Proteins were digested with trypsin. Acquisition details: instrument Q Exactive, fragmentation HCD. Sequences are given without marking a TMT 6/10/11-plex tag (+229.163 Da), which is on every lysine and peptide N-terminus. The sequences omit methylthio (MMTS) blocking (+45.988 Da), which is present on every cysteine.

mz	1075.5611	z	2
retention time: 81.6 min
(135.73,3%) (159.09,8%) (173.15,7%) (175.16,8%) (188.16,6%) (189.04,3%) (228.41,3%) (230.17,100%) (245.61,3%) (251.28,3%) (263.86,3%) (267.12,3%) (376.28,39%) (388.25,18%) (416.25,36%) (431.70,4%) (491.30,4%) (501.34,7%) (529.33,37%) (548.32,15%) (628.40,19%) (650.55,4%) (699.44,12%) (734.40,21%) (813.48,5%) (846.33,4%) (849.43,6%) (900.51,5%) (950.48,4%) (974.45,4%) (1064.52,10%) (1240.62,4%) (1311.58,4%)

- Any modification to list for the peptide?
  None.

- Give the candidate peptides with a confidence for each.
  WLVANSWNTDWGDK
Match confidence: 99%

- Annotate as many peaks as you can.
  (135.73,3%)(unknown) (159.09,8%)(imm(W)) (173.15,7%)(unknown) (175.16,8%)(unknown) (188.16,6%)(unknown) (189.04,3%)(unknown) (228.41,3%)(unknown) (230.17,100%)(cleaved tag) (245.61,3%)(unknown) (251.28,3%)(unknown) (263.86,3%)(unknown) (267.12,3%)(unknown) (376.28,39%)(y1) (388.25,18%)(a1) (416.25,36%)(b1) (431.70,4%)(unknown) (491.30,4%)(y2) (501.34,7%)(a2) (529.33,37%)(b2) (548.32,15%)(y3) (628.40,19%)(b3) (650.55,4%)(unknown) (699.44,12%)(b4) (734.40,21%)(y4) (813.48,5%)(b5) (846.33,4%)(unknown) (849.43,6%)(y5) (900.51,5%)(b6) (950.48,4%)(y6) (974.45,4%)(unknown) (1064.52,10%)(y7) (1240.62,4%)(unknown) (1311.58,4%)(unknown)

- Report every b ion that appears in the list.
  b1, b2, b3, b4, b5 and b6.

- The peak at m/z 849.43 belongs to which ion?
  The peak at m/z 849.43 comes from y5, that is, the last 5 residues (DWGDK), charge 1+.